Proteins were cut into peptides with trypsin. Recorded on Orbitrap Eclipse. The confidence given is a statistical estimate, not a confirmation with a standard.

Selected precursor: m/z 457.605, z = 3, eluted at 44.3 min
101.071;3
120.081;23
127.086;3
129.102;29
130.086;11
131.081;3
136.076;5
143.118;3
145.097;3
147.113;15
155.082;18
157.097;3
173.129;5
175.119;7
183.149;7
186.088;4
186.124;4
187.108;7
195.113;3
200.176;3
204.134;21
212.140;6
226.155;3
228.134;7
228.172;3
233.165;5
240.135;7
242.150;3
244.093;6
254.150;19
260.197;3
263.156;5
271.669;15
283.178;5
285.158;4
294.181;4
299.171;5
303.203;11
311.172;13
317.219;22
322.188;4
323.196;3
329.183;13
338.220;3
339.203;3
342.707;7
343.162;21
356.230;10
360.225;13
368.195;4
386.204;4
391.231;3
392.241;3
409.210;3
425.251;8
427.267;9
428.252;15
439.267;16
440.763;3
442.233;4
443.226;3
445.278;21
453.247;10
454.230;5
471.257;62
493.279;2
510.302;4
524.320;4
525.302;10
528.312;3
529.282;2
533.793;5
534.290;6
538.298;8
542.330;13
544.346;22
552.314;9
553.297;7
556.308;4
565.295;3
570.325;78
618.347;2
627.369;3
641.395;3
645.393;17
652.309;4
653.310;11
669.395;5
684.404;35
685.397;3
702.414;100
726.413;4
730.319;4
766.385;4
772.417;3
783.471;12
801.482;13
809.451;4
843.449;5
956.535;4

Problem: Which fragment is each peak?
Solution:
m/z 147.113: y1
m/z 260.197: y2
m/z 317.219: y3
m/z 445.278: y4
m/z 544.346: y5
m/z 645.393: y6
m/z 702.414: y7
m/z 801.482: y8
m/z 228.172: b2
m/z 356.230: b3
m/z 471.257: b4
m/z 570.325: b5
m/z 669.395: b6
m/z 726.413: b7
m/z 556.308: b11 2+
m/z 129.102: y1-H2O
m/z 130.086: y1-NH3
m/z 427.267: y4-H2O
m/z 428.252: y4-NH3
m/z 684.404: y7-H2O
m/z 342.707: y7-H2O 2+
m/z 783.471: y8-H2O
m/z 392.241: y8-H2O 2+
m/z 338.220: b3-H2O
m/z 339.203: b3-NH3
m/z 453.247: b4-H2O
m/z 454.230: b4-NH3
m/z 552.314: b5-H2O
m/z 553.297: b5-NH3
m/z 809.451: b8-H2O
m/z 200.176: a2
m/z 542.330: a5
m/z 641.395: a6
m/z 157.097: VG internal
m/z 186.088: QG internal
m/z 228.134: VQ internal
m/z 244.093: QD internal
m/z 285.158: VQG internal
m/z 299.171: QGI internal
m/z 311.172: TVQ-H2O internal
m/z 329.183: TVQ internal
m/z 343.162: VQD internal
m/z 386.204: GTVQ internal
m/z 442.233: VQDV internal
m/z 101.071: Q immonium

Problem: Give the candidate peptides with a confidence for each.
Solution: KVQDVVGTVQGIK
Chance of being right: 99%

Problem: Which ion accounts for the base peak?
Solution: Peak at m/z 702.414, assigned y7: the last 7 residues (GTVQGIK), charge 1+.

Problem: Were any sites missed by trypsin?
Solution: Yes; the enzyme missed 1, after K1.

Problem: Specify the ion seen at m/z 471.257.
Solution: The peak at m/z 471.257 is assigned to b4, which represents the first 4 residues (KVQD), charge 1+.

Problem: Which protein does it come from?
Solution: AIG1-type G domain-containing protein (KIW84_014572, A0A9D5GZA4, Pisum sativum), residues 860 to 872 (other genes whose proteins hold it: 2).